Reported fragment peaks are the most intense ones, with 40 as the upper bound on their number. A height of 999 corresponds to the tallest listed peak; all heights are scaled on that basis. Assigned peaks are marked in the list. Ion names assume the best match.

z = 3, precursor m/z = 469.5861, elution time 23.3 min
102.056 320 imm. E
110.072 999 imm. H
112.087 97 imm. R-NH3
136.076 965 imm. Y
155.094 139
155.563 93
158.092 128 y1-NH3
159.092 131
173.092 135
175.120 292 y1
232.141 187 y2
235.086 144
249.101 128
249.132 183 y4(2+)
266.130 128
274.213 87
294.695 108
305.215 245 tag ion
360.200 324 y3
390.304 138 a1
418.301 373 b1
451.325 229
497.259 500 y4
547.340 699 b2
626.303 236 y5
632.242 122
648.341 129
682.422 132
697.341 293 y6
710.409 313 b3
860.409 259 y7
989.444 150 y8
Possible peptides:
* [TMTpro]-LEYAEHQGR (near certain)
Chemical formula: C55[13C]7H96N16[15N]2O19
Precursor mass error: +6.4 ppm
Cleavages seen: 8 of 8
Measured neutral mass: 1405.736 Da

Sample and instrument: The sample was sourced from Mus musculus. Enzymatic digestion was performed using trypsin. The peptides were measured on Orbitrap Fusion Lumos.